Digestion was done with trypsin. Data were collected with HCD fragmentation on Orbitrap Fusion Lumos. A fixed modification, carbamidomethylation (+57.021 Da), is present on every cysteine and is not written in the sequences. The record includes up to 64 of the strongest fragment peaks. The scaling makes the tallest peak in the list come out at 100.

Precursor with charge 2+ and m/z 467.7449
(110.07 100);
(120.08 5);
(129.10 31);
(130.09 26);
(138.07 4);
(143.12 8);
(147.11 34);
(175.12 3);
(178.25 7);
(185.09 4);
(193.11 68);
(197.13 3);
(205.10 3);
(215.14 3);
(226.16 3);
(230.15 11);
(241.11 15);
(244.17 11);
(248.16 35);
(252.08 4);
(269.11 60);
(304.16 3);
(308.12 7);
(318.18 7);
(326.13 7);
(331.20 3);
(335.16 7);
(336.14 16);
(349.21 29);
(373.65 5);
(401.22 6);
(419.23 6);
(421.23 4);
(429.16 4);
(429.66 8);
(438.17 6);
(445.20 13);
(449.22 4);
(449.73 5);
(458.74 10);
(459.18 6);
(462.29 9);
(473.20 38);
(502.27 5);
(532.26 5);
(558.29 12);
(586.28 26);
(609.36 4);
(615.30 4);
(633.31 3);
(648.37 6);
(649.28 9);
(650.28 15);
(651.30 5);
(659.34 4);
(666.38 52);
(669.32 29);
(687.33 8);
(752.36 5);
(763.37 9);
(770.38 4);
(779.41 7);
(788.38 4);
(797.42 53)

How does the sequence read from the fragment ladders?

The precursor, m/z 467.7449 with charge state 2+, has neutral mass 933.475 Da.

y series, reading in from the C-terminus, initial value water plus a proton (19.018):
y1 147.11: +128.09 = K
y2 248.16: +101.05 = T
y3 349.21: +101.05 = T
y4 462.29: +113.08 = L/I
y5 609.36: +147.07 = F
y6 666.38: +57.02 = G
y7 797.42: +131.04 = M
Going from the last y ion to the whole peptide (MH+): 137.06 = H

b series (read from the N-terminus; start 1.007, a proton):
b2 269.11: +268.10 = perhaps H + M (order unknown)
b3 326.13: +57.02 = G
b4 473.20: +147.07 = F
b5 586.28: +113.08 = L/I
b6 687.33: +101.05 = T
b7 788.38: +101.05 = T
Taking water and the last b ion from MH+ leaves 128.09 = K

Assigned peptide HMGFLTTK, theoretical mass 933.474 Da. Note that the steps do not separate L from I.

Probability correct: 99%
Labelled peaks: 110.07 imm H, 120.08 imm F, 129.10 y1-H2O, 130.09 y1-NH3, 147.11 y1, 197.13 int. LT-H2O, 205.10 int. GF, 215.14 int. LT, 230.15 y2-H2O, 241.11 a2, 248.16 y2, 269.11 b2, 308.12 b3-H2O, 318.18 int. GFL, 326.13 b3, 331.20 y3-H2O, 335.16 b6-H2O++, 336.14 int. MGF, 349.21 y3, 419.23 int. GFLT, 445.20 a4, 449.22 int. MGFL, 458.74 parent-H2O++, 462.29 y4, 473.20 b4, 558.29 a5, 586.28 b5, 609.36 y5, 648.37 y6-H2O, 659.34 a6, 666.38 y6, 669.32 b6-H2O, 687.33 b6, 779.41 y7-H2O, 788.38 b7, 797.42 y7